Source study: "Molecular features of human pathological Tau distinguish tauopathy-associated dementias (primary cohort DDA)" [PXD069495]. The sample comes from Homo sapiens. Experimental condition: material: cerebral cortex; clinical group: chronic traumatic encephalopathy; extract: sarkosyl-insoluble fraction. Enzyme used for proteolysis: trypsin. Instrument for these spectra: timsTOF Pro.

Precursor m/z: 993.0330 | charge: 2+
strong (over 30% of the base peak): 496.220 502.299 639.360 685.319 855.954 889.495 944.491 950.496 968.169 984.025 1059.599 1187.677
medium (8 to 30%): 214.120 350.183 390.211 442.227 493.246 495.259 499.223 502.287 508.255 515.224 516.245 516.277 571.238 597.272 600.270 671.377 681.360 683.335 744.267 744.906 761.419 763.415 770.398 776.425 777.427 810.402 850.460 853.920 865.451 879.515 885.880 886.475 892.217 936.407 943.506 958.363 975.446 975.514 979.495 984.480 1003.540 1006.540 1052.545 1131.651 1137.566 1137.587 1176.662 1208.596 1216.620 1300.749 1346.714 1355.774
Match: VNVEGDALGAGILHHLNQK
Match probability: 99%
Alternatives: none found
Modified residues: none
Chemical formula: C86H141N27O27
Calculated monoisotopic mass: 1984.0490 Da
Error: +1.2 ppm
Share of listed intensity explained: 38%
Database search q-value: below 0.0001
Protein match: Neutral amino acid transporter A (SLC1A4, P43007)
Taxon: Homo sapiens
Peptide ends: one end was not made by the enzyme
Fragment assignments: y5 639.360 | y7 889.495 | y11 1187.677 | b7 685.319 | precursor-18^2 984.025 | y9 1059.599 | y4 502.299 | b17^2 855.954 | y15-18^2 763.415 | y12 1300.749 | b2 214.120 | y18^2 943.506 | y17^2 886.475 | b4 442.227 | b14 1346.714 | y6 776.425